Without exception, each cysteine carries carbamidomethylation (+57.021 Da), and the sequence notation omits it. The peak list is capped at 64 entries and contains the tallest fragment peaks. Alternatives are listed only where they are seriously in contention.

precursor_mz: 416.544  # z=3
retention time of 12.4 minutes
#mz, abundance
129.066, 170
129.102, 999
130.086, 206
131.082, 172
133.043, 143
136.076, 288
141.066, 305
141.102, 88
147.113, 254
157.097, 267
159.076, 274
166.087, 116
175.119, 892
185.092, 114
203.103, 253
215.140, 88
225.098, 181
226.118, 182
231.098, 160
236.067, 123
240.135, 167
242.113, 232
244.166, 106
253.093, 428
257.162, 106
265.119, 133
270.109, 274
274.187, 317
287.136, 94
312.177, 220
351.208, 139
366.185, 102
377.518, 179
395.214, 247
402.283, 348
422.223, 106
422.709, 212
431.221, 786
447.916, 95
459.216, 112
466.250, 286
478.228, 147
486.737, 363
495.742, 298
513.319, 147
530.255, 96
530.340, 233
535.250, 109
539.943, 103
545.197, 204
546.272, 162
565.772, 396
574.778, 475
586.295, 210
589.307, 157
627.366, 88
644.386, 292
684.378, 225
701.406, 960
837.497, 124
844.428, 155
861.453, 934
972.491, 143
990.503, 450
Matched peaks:
- y1, 175.119
- y2, 274.187
- y3, 402.283
- y4, 530.340
- y5, 644.386
- y6, 701.406
- y6(2+), 351.208
- y7(2+), 431.221
- y8(2+), 495.742
- y9(2+), 546.272
- y10(2+), 574.778
- b2, 157.097
- y2-NH3, 257.162
- y4-NH3, 513.319
- y5-NH3, 627.366
- y6-NH3, 684.378
- y7-NH3(2+), 422.709
- y8-H2O(2+), 486.737
- y10-H2O(2+), 565.772
- b3-H2O, 240.135
- a2, 129.102
- internal GT-CO, 131.082
- internal GT-H2O, 141.066
- internal GT, 159.076
- internal TE-CO, 203.103
- internal TE, 231.098
- imm(C(cam)), 133.043
Sequence: VGTECGNQKVR (near certain)
Elemental formula: C49H86N18O18S; Monoisotopic mass: 1246.6088 Da; Source protein: Filamin-A (FLNA, P21333); Protein positions: 570-580; Measured neutral mass: 1246.610 Da; Order not fixed by the main ion series: none

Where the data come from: Biological source: Homo sapiens. Recorded for this sample: clinical group: histologically normal; time: fetal; material: gut; extract: basic reversed-phase peptide fractionation; method: basic reversed-phase fractionation, LTQ Orbitrap Elite; fraction: 06. The digesting enzyme was trypsin. Dissociation method: HCD.